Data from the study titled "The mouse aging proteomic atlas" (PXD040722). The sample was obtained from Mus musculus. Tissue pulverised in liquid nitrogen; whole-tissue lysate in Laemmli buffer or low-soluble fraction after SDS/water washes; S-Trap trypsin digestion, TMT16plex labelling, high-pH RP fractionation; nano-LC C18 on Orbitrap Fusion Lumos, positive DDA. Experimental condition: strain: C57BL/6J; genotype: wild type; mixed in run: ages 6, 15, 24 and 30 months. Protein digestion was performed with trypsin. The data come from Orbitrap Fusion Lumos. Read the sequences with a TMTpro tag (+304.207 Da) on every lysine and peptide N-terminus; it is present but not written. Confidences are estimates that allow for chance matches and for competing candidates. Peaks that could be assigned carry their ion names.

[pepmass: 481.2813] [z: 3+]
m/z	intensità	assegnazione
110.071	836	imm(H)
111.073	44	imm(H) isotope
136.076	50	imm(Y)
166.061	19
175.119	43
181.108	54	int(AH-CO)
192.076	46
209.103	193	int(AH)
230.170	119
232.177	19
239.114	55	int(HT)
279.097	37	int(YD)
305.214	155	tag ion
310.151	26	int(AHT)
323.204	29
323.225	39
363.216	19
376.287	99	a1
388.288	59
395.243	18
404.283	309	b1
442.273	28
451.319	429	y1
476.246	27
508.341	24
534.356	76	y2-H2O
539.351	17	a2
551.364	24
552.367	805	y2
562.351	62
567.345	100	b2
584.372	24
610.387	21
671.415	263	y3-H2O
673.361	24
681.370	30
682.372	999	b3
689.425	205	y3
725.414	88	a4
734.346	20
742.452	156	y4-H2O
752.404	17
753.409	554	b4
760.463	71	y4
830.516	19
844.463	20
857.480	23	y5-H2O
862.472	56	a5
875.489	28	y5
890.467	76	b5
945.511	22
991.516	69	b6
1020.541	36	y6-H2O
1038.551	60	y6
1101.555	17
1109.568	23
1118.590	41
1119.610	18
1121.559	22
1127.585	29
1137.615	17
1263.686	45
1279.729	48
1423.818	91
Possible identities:
1. VYDAHTK (99%)
PTMs: only the fixed ones
Calculated monoisotopic mass: 1440.8222 Da
Mass error: -0.1 ppm
Explained intensity: 84%
Bond coverage: 6 of 6
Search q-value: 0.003
Protein: Caveolin-1 (Cav1, P49817)
Protein positions: 41-47
Measured neutral mass: 1440.822 Da
Cleavage: one end was not made by the enzyme
Residues whose order the peaks leave open: none